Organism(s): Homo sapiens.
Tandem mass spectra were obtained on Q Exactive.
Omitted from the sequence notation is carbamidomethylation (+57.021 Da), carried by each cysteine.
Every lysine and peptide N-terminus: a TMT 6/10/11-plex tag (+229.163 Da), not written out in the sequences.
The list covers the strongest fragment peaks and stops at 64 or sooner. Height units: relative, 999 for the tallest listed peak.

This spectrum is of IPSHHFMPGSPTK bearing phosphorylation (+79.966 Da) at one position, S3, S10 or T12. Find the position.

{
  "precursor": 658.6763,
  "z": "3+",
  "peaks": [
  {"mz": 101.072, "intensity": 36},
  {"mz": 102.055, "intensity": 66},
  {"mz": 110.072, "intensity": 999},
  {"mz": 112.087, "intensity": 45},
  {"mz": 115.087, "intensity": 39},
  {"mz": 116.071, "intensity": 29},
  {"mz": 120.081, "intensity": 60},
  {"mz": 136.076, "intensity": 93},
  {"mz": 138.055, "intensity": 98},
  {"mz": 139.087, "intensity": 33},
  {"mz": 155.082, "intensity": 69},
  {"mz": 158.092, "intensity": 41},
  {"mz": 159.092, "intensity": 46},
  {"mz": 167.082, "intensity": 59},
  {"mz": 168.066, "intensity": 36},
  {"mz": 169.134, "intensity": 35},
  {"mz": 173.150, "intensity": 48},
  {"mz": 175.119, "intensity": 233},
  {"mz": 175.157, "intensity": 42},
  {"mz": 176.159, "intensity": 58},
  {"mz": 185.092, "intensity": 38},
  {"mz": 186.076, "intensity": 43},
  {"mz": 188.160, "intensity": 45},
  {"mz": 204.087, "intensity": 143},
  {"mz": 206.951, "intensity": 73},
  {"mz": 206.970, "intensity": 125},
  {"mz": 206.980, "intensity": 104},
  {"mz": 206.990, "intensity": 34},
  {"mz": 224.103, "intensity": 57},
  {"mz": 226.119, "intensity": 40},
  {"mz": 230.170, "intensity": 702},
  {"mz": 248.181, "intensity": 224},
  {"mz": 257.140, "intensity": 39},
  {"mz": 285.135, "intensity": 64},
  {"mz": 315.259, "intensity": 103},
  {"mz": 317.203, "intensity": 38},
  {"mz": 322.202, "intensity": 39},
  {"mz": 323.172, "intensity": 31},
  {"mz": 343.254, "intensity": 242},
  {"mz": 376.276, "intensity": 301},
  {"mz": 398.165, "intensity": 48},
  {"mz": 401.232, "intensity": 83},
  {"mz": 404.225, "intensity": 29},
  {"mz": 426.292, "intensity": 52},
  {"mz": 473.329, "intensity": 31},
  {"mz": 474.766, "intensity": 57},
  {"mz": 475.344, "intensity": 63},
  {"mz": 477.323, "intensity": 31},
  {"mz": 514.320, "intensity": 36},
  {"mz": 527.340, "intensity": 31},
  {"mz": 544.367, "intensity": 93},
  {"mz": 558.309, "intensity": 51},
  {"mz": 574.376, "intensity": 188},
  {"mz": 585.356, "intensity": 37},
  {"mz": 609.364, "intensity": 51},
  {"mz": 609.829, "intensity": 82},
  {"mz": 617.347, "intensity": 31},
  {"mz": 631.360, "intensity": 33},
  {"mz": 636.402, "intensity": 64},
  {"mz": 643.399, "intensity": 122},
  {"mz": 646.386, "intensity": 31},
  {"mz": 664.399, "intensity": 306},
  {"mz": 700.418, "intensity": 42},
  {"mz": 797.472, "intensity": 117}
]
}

The modification must be on S10, not on T12, to fit y2 at 477.323 and y3 at 574.376. Supporting ion data: b5(2+) at 401.232, b6(2+) at 474.766 and b4 at 664.399. Fit: S10, not S3. Modified at S10: IPSHHFMPGS[Phospho]PTK.

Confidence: 0.99
Annotated peaks: 110.072: imm(H), 120.081: imm(F), 155.082: int(PG), 167.082: int(PS-H2O), 185.092: int(PS), 230.170: whole tag, 257.140: int(HF-CO), 285.135: int(HF), 315.259: a1, 322.202: y4-H3PO4(2+), 343.254: b1, 376.276: y1, 401.232: b5(2+), 474.766: b6(2+), 477.323: y2, 527.340: b3, 574.376: y3, 636.402: a4, 643.399: y4-H3PO4, 646.386: b4-H2O, 664.399: b4, 700.418: y5-H3PO4, 797.472: y6-H3PO4